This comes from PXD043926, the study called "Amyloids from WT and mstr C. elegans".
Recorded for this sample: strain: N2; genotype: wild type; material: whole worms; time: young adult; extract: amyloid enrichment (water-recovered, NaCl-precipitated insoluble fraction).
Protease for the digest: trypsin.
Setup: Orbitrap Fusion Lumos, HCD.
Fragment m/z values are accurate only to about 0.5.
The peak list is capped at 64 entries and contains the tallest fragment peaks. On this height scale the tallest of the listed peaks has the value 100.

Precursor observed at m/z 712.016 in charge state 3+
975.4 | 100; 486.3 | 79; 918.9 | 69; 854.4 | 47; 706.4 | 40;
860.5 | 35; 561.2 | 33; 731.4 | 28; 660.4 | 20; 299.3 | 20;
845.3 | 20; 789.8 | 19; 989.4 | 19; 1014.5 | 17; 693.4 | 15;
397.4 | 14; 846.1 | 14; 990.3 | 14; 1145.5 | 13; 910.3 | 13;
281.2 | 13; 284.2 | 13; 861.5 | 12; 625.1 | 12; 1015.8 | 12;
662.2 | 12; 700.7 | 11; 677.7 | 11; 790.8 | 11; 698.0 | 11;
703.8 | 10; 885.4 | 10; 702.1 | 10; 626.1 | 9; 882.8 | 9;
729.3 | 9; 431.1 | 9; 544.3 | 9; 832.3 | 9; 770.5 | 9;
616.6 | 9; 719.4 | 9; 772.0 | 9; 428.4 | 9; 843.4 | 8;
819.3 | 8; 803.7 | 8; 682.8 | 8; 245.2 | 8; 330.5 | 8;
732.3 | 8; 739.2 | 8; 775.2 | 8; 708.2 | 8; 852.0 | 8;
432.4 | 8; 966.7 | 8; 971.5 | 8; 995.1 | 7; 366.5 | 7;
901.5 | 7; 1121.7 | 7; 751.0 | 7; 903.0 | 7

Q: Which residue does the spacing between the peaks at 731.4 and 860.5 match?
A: They sit 129.1 apart, and that matches glutamate (E) (residue mass 129.0).

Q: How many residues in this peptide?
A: A total of 18 residues.

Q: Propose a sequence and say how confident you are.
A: GKLEQTLDEMEEAVEREK 99%

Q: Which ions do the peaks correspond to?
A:
281.2	b3-H2O or y4^2+
299.3	b3
366.5	y6^2+
428.4	b4
432.4	y3
544.3	y4-NH3
561.2	y4
625.1	y10^2+
660.4	y5
682.8	y11^2+
693.4	b12-H2O^2+ or y17^3+
731.4	y6
732.3	y6 13C
770.5	b7
789.8	y13^2+
852.0	b15^2+
860.5	y7
861.5	y7 13C
885.4	b8
918.9	y15^2+
971.5	y8-H2O
975.4	y16^2+
989.4	y8
990.3	y8 13C
1014.5	b9
1145.5	b10

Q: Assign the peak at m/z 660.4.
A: That's y5 at m/z 660.4, in other words the last 5 residues (VEREK), charge 1+.

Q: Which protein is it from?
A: Myosin-1 (myo-1, P02567), residues 1032 to 1049.

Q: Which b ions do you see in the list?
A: b3, b4, b7, b8, b9, b10 and b15.